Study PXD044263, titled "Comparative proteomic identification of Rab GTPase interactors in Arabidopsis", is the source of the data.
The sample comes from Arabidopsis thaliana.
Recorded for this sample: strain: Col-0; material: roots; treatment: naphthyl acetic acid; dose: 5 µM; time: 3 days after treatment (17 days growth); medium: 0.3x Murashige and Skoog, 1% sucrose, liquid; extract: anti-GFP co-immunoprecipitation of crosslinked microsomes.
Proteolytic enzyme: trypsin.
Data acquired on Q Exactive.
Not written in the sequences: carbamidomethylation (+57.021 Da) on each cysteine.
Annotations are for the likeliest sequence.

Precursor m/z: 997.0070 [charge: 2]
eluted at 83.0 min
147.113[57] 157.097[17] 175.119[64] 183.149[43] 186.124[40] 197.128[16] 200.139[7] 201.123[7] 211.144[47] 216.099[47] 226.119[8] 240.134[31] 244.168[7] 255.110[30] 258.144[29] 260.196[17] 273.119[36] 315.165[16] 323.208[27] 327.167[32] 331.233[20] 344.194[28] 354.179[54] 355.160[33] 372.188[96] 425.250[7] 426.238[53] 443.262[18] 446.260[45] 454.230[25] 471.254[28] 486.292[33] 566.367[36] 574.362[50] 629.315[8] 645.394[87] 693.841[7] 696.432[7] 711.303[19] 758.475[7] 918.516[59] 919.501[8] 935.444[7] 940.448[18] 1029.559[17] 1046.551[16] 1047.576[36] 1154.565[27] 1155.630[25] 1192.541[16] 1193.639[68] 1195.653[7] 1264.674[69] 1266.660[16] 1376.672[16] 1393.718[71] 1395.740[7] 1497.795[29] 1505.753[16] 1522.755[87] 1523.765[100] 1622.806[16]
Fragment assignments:
mz,ion
147.113,y1 +K
260.196,y2 +L
331.233,y3 +A
446.260,y4 +D
574.362,y5 +K
645.394,y6 +A
758.475,y7 +I
918.516,y8 +C
1046.551,y9 +Q
1193.639,y10 +F
1264.674,y11 +A
1393.718,y12 +E
1522.755,y13 +E
157.097,b2 +VG
258.144,b3 +T
372.188,b4 +N
471.254,b5 +V
1376.672,y12-NH3
240.134,b3-H2O
354.179,b4-H2O
355.160,b4-NH3
454.230,b5-NH3
344.194,a4
443.262,a5
200.139,internal AK
216.099,internal TN
255.110,internal GTN-H2O
273.119,internal GTN
315.165,internal TNV
1523.765,y13+i
Top candidate: VGTNVEEAFQCIAKDALK
Probability: 99%
Molecular formula: C86H141N23O29S | Theoretical neutral mass: 1991.9986 Da | Bond coverage: 16 of 17 | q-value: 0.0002